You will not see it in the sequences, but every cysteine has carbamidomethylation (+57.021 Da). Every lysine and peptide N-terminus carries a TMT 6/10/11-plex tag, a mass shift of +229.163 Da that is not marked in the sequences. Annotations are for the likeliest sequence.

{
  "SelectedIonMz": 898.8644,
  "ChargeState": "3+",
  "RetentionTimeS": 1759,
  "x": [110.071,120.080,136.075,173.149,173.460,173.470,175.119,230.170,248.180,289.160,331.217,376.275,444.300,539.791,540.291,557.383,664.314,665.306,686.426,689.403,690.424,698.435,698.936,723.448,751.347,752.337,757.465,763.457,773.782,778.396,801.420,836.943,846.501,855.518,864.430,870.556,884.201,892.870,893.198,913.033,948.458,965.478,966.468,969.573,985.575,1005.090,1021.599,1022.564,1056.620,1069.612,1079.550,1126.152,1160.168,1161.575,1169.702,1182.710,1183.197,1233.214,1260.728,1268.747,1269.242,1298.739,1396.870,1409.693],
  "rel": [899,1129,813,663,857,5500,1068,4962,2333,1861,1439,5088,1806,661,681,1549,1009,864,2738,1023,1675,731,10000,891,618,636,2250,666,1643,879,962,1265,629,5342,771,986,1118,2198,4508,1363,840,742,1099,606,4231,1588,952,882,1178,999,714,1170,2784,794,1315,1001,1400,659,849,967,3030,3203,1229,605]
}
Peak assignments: 376.275 = y1 +K; 689.403 = y4 +PTD; 1396.870 = y8; 698.936 = y8²⁺; 763.457 = y9²⁺ +E; 855.518 = y11²⁺ +AI; 913.033 = y12²⁺ +D; 969.573 = y13²⁺ +I; 1005.090 = y14²⁺ +A; 1069.612 = y15²⁺ +E; 1126.152 = y16²⁺ +L; 331.217 = b1 +T; 444.300 = b2 +L; 557.383 = b3 +L; 686.426 = b4 +E; 757.465 = b5 +A; 870.556 = b6 +I; 985.575 = b7 +D; 1056.620 = b8 +A; 1169.702 = b9 +I; 1298.739 = b10 +E; 1160.168 = b17²⁺; 690.424 = y8-NH3²⁺; 892.870 = prec-H2O³⁺; 893.198 = prec-NH3³⁺; 230.170 = whole tag
Best hit: TLLEAIDAIEPPKRPTDK
Certainty: 90%
Chemical formula: C113[13C]12H211N26[15N]3O35 | Monoisotopic mass: 2693.5936 Da | Mass error: -8.2 ppm | Intensity explained: 61% | Bond coverage: 12 of 17 | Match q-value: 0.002 | Source protein: Elongation factor 1-alpha (CTHT_0012210, G0S136) | Order taken from the database: P11-R14, P15-D17

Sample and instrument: Sample source (organism): Thermochaetoides thermophila. The sample: strain: CGMCC 3.17990; material: mycelium; medium: CCM medium; time: 3 days growth; temperature: 30, 50 and 55 °C mixed in one TMT set; fraction: 10. The digestion used trypsin. Instrument used: Q Exactive Plus. Fragmentation used: HCD.